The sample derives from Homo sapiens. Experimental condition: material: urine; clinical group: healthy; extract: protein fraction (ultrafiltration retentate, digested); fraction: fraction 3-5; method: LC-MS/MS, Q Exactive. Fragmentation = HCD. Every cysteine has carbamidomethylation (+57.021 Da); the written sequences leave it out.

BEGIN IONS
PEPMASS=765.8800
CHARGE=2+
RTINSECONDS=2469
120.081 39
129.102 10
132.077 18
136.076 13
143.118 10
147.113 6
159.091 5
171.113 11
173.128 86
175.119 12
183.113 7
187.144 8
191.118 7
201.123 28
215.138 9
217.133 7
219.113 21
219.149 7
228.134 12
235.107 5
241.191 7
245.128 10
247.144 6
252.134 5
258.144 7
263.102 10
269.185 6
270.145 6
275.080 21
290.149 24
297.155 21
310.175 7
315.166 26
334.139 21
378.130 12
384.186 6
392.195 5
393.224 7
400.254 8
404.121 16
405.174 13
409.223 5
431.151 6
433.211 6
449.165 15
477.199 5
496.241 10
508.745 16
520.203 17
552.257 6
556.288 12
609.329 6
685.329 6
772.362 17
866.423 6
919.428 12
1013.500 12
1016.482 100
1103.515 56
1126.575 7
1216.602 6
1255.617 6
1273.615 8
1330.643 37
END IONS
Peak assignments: 1016.48 [y_8]; 173.13 [a_2]; 1103.52 [y_9]; 120.08 [F immonium]; 1330.64 [y_12]; 201.12 [b_2]; 315.17 [b_4]; 297.16 [b_4-H2O]; 219.11 [internal AF]; 772.36 [y_6]; 508.75 [y_8 2+]; 136.08 [Y immonium]; 175.12 [y_1]; 556.29 [y_4]; 919.43 [y_7]; 228.13 [internal IGG]; 171.11 [internal IG]; 245.13 [internal PF]; 143.12 [internal IG-CO]; 1273.62 [y_11]; 217.13 [internal PF-CO]; 393.22 [y_3]; 191.12 [internal AF-CO]; 258.14 [b_3]; 183.11 [b_2-H2O]; 552.26 [y_9 2+]; 1216.60 [y_10]; 685.33 [y_5]; 1255.62 [y_11-H2O]; 235.11 [internal FS]
Match: SIGGLSPFSEYAFR
Est. probability: 99%
Close rivals: none found
Elemental formula: C71H103N17O21; Precursor error: -3.9 ppm; Intensity explained: 65%; Protein: Receptor-type tyrosine-protein phosphatase F (PTPRF, P10586); Location: 375-388; Residues whose order the peaks leave open: S1-I2, A12-F13